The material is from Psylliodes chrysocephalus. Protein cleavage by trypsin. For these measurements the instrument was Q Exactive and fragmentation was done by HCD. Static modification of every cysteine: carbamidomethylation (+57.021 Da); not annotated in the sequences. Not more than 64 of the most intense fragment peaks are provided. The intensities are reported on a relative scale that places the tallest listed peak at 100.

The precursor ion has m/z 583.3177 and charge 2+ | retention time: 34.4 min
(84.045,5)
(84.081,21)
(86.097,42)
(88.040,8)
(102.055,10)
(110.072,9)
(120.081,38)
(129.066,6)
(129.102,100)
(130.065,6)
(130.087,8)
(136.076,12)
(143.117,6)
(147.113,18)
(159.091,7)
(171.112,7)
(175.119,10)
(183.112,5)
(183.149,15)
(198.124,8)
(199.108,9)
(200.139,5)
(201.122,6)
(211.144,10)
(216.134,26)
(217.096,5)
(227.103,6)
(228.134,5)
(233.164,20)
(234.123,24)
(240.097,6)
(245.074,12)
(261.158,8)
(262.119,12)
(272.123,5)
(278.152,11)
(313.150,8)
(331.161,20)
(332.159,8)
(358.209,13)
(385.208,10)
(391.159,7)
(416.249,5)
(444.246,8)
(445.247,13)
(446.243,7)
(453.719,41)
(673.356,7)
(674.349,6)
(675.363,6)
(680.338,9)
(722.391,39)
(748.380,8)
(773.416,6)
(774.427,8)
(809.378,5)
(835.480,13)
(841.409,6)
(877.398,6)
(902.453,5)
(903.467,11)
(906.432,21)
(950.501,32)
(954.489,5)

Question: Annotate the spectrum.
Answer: 84.08: immonium K-NH3, 86.10: immonium L/I, 88.04: immonium D, 120.08: immonium F, 129.10: y1-H2O+, 130.09: y1-NH3+, 147.11: y1+, 198.12: b2-H2O+, 199.11: b2-NH3+, 216.13: b2+, 278.15: y2+, 313.15: b3-H2O+, 331.16: b3+, 332.16: internal-PSF, 416.25: a4+, 444.25: b4+, 445.25: internal-LPSF, 722.39: y6+, 835.48: y7+, 950.50: y8+

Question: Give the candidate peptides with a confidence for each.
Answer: SKDLPSFLMK - confident, 99%

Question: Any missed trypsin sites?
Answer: The count is 1, after K2.